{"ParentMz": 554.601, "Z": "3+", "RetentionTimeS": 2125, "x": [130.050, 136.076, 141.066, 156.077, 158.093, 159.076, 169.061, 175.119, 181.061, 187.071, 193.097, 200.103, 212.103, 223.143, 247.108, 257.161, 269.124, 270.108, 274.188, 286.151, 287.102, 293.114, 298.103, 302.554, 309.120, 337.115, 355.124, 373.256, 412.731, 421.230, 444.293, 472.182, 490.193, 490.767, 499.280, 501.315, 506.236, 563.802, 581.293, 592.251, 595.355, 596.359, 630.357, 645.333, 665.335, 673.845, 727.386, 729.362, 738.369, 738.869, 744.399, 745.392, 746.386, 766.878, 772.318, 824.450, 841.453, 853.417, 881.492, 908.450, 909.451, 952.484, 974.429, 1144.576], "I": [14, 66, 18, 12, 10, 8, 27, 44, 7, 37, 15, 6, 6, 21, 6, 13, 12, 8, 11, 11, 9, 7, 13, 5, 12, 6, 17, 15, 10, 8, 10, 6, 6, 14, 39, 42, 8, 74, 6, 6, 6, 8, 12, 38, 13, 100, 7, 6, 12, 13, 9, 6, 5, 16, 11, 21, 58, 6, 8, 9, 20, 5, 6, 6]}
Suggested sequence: EGEGYERPNEGAVVR
Estimated confidence: 0.99
PTMs: none
Molecular formula: C69H108N22O26
Calculated monoisotopic mass: 1660.7805 Da
Species: Cajanus cajan
Peak labels: 136.076 = immonium Y, 158.093 = y1-NH3, 159.076 = a2, 169.061 = b2-H2O, 175.119 = y1, 187.071 = b2, 212.103 = internal PN, 257.161 = y2-NH3, 274.188 = y2, 286.151 = internal ER, 293.114 = internal YE, 298.103 = b3-H2O, 355.124 = b4-H2O, 373.256 = y3, 421.230 = y8++, 444.293 = y4, 490.767 = y9-NH3++, 499.280 = y9++, 501.315 = y5, 506.236 = internal GYER, 563.802 = y10++, 630.357 = y6, 645.333 = y11++, 665.335 = y12-NH3++, 673.845 = y12++, 729.362 = y13-H2O++, 738.369 = y13++, 738.869 = y13++ M+1, 744.399 = y7, 766.878 = y14++, 841.453 = y8

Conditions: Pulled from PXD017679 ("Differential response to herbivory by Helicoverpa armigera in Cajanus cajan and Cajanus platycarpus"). Organism of origin: Cajanus cajan. Sample conditions: material: leaf. Protein digestion was performed with trypsin. MS/MS acquired on Q Exactive HF.